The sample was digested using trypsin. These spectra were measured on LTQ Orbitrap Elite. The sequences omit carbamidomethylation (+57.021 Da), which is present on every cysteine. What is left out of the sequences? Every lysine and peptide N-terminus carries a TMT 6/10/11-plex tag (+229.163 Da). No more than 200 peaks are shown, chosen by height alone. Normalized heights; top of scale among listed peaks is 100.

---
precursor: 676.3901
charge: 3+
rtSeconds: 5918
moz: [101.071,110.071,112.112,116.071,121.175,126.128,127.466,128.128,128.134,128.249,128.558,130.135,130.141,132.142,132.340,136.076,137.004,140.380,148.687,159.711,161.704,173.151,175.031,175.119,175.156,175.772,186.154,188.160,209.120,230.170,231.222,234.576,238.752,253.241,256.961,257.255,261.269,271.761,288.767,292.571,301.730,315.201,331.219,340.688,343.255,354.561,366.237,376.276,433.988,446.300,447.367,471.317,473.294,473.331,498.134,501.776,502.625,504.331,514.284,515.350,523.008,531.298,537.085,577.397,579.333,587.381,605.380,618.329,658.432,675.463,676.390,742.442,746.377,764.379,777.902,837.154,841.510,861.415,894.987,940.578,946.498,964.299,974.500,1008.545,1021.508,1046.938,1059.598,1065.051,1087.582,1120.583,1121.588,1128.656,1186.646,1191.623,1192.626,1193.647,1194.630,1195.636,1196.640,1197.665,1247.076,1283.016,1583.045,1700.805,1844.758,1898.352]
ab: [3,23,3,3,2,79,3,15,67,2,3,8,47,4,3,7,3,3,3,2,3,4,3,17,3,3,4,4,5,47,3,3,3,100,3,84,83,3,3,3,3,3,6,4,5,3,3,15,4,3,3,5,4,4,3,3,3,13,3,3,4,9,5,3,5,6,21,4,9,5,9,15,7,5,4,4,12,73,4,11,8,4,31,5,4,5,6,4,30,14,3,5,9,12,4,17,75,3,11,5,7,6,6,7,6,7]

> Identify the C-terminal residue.
That is lysine (K).

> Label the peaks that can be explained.
y1: 376.276
y2: 504.331
y3: 605.380
y4: 742.442
y5: 841.510
y6: 940.578
b3: 531.298
b4: 618.329
b6: 861.415
b7: 974.500
b8: 1087.582
b9: 1186.646
a1: 331.219
a7: 946.498
parent+++: 676.390
imm(Q): 101.071
imm(H): 110.071
cleaved tag: 230.170
reporter ion: 126.128
reporter ion: 128.128
reporter ion: 128.134
reporter ion: 130.135
reporter ion: 130.141

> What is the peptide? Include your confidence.
  EATSQDLLVVHTQK	almost certain

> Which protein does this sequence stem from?
Histone deacetylase 11 (MGAL_10B059954, A0A8B6DMI9), residues 108 to 121.

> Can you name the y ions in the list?
y1, y2, y3, y4, y5 and y6.

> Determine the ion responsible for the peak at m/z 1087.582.
The identity of the m/z 1087.582 peak is b8: the first 8 residues (EATSQDLL), charge 1+.

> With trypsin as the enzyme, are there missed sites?
Missed cleavages: none.